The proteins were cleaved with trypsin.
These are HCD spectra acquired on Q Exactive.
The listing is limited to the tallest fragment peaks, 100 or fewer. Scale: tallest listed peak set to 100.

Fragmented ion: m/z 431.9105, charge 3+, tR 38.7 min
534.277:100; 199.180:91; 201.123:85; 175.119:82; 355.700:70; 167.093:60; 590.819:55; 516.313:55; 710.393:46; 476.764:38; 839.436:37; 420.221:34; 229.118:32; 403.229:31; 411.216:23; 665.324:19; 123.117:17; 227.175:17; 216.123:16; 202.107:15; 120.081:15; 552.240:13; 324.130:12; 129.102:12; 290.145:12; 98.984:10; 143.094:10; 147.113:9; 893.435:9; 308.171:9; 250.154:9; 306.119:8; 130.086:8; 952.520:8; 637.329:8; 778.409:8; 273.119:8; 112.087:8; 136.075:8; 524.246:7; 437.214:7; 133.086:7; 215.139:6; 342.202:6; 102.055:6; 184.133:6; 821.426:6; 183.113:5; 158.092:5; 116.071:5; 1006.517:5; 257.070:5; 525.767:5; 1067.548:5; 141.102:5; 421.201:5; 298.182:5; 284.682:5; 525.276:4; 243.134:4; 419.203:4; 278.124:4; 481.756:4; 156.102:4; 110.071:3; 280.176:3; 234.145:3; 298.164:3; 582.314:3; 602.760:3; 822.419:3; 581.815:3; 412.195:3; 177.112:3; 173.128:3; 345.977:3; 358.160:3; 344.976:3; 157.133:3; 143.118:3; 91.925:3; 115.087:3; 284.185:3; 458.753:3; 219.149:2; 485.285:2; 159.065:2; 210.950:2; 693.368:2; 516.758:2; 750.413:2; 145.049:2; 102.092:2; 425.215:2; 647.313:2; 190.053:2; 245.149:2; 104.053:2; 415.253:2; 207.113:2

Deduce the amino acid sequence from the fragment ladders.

With a charge of 3+, the precursor at m/z 431.9105 amounts to 1292.710 Da as a neutral molecule.

Start at 19.018 (water plus a proton) and follow the y series from the C-terminus:
y1 175.119: +156.101 = R
y2 290.145: +115.026 = D
y3 403.229: +113.084 = L/I
y4 516.313: +113.084 = L/I
y5 710.393: +194.080 = H(+57.02)
y6 839.436: +129.043 = E
y7 952.520: +113.084 = L/I
y8 1067.548: +115.028 = D
The last y ion falls 226.17 short of MH+, which corresponds to maybe L/I + L/I

The b ions, taken from the N-terminus, build up from a proton (1.007):
b2 227.175: +226.168 = maybe L/I + L/I
b3 342.202: +115.027 = D
b 778.409: +436.207 = a gap (residues unknown)

That gives [226.168 Da]DLEH[Carbamidomethyl]LLDR; these steps do not settle the rest. L is written for L/I.

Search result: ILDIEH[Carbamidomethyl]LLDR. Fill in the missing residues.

- IL: calculated 226.168, observed 226.168
Its calculated mass is 1292.709 Da, and the precursor gives 1292.710.

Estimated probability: 90%
Assigned peaks: Imm-E at 102.055; Imm-H at 110.071; Imm-R-NH3 at 112.087; y1-NH3+ at 158.092; y1+ at 175.119; a2+ at 199.180; int(LD-CO) at 201.123; int(IE-CO) at 215.139; b2+ at 227.175; int(LD) at 229.118; int(IE) at 243.134; y2-NH3+ at 273.119; int(H[Carbamidomethyl]L-CO) at 280.176; y2+ at 290.145; int(EH[Carbamidomethyl]-H2O) at 306.119; int(H[Carbamidomethyl]L) at 308.171; int(EH[Carbamidomethyl]) at 324.130; b3+ at 342.202; y5++ at 355.700; int(DIE) at 358.160; y3+ at 403.229; y6-H2O++ at 411.216; int(IEH[Carbamidomethyl]-H2O) at 419.203; y6++ at 420.221; int(IEH[Carbamidomethyl]) at 437.214; y7++ at 476.764; y4+ at 516.313; y8-H2O++ at 525.276; y8-NH3++ at 525.767; y8++ at 534.277; int(DIEH[Carbamidomethyl]) at 552.240; y9-H2O++ at 581.815; y9-H2O++ M+1 at 582.314; y9++ at 590.819; y5-NH3+ at 693.368; y5+ at 710.393; a6+ at 750.413; b6+ at 778.409; y6-H2O+ at 821.426; y6+ at 839.436; y7+ at 952.520; y8+ at 1067.548